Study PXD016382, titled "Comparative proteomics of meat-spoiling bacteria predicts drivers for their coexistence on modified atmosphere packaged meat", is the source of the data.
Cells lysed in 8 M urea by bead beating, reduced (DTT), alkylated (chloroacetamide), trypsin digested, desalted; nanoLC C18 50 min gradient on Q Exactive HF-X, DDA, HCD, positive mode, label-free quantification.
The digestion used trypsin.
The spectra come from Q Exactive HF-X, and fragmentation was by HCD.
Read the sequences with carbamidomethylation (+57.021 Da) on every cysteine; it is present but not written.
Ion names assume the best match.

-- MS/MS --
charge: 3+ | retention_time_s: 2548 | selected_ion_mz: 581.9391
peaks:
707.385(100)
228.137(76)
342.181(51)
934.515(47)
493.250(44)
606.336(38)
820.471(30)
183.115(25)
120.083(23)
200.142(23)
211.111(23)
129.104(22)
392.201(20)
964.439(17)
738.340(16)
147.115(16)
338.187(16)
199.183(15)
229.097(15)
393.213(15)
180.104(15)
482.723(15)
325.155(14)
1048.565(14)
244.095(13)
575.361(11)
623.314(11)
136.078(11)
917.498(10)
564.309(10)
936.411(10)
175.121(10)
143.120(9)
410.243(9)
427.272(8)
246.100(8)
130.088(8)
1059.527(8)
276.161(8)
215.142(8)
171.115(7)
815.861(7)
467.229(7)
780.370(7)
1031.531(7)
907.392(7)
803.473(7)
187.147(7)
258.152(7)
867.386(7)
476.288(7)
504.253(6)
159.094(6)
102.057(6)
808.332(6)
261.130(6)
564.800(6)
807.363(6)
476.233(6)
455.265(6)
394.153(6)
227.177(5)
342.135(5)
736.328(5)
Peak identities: imm. E at 102.057 | imm. F at 120.083 | y1-H2O at 129.104 | y1-NH3 at 130.088 | y1 at 147.115 | b2 at 261.130 | y2 at 276.161 | y8 2+ at 482.723 | b4 at 504.253 | y5 at 623.314 | y6 at 738.340 | b6 at 780.370 | y13 2+ at 815.861 | y7 at 867.386 | y8 at 964.439
Top hit: IM(ox)DKFEPEDFAEEK
Confidence: 90%
Mods: oxidation on M2
Formula: C77H114N16O28S
Backbone bonds with an ion: 9 of 13
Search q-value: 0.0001
Organism: Carnobacterium maltaromaticum
Neutral mass: 1742.795 Da
Residues the ladder does not order: D3-K4, F5-E6, F10-E12
Probable co-eluting peptide: LNNITITGGMK (2+, m/z 581.33): b2 at 228.137 | b3 at 342.181 | y4 at 392.201 | b4 at 455.265 | y5 at 493.250 | y6 at 606.336 | y7 at 707.385 | y8 at 820.471 | y9 at 934.515 | y10 at 1048.565